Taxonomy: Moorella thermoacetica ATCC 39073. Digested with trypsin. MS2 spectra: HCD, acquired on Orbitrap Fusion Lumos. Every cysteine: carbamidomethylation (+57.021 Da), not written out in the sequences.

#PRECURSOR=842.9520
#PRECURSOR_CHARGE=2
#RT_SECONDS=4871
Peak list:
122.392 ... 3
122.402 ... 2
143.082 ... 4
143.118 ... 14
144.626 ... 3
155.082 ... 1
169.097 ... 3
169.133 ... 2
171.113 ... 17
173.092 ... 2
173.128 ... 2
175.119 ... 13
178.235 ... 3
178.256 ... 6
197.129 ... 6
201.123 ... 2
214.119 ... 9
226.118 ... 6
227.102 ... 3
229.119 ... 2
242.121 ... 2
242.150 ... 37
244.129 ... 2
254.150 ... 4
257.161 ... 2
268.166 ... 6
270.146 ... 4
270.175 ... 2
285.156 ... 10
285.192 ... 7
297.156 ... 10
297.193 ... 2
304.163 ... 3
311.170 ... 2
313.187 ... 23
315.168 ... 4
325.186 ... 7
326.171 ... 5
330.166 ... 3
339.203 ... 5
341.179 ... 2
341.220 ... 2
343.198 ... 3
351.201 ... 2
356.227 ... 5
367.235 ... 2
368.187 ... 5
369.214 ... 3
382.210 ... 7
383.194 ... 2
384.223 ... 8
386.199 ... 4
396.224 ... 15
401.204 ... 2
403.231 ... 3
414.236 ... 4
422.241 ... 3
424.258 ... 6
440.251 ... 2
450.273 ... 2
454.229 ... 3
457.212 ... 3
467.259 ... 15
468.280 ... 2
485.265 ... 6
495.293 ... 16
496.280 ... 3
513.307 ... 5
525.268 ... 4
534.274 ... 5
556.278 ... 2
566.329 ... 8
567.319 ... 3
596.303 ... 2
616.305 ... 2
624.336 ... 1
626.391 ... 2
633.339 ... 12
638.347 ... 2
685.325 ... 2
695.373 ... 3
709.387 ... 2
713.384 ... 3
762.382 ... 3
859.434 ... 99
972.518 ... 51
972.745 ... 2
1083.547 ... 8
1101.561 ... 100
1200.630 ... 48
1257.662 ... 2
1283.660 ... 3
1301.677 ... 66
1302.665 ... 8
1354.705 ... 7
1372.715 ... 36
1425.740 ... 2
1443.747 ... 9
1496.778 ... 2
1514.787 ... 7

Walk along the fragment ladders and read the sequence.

Taking the precursor at m/z 842.9520 with its charge of 2+, we get a neutral mass of 1683.889 Da.

y series, reading in from the C-terminus, initial value water plus a proton (19.018):
y1 175.119: +156.101 = R
y2 304.163: +129.044 = E
y3 403.231: +99.068 = V
y4 534.274: +131.043 = M
y5 633.339: +99.065 = V
y6 762.382: +129.043 = E
y7 859.434: +97.052 = P
y8 972.518: +113.084 = L/I
y9 1101.561: +129.043 = E
y10 1200.630: +99.069 = V
y11 1301.677: +101.047 = T
y12 1372.715: +71.038 = A
y13 1443.747: +71.032 = A
y14 1514.787: +71.040 = A
Whole peptide (MH+) minus the last y ion: 170.11 = a gap (could be A + V, or G + L/I, in either order)

From a start of one proton (1.007), the b ions read from the N-terminal end:
b2 171.113: +170.106 = a gap (could be A + V, or G + L/I, in either order)
b3 242.150: +71.037 = A
b4 313.187: +71.037 = A
b5 384.223: +71.036 = A
b 713.384: +329.161 = a stretch of undetermined residues

From these steps alone: [gap 170.106]AAATVELPEVMVER. Each L may be isoleucine.

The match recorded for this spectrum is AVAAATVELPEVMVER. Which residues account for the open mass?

AV accounts for the 170.106 gap (calc. 170.106).
Calculated mass 1683.887 Da; observed 1683.889 Da.

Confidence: 99%
Explained peaks:
internal AA: 143.082
a2: 143.118
internal AT-H2O: 155.082
b2: 171.113
internal AT: 173.092
internal TV-CO: 173.128
y1: 175.119
internal TV: 201.123
internal AAA: 214.119
internal AAT-H2O: 226.118
internal PE: 227.102
internal VE: 229.119
b3: 242.150
internal AAT: 244.129
a4: 285.192
y2: 304.163
b4: 313.187
internal AAAT: 315.168
internal PEV: 326.171
internal TVE: 330.166
internal AATV: 343.198
a5: 356.227
b5: 384.223
y3-NH3: 386.199
internal ATVE: 401.204
y3: 403.231
internal PEVM: 457.212
b6-H2O: 467.259
y4: 534.274
internal PEVMV: 556.278
b7-H2O: 566.329
y5: 633.339
internal PEVMVE: 685.325
b8-H2O: 695.373
b8: 713.384
y6: 762.382
y7: 859.434
y8: 972.518
y9-H2O: 1083.547
y9: 1101.561
y10: 1200.630
y11-H2O: 1283.660
y11: 1301.677
y12-H2O: 1354.705
y12: 1372.715
y13-H2O: 1425.740
y13: 1443.747
y14-H2O: 1496.778
y14: 1514.787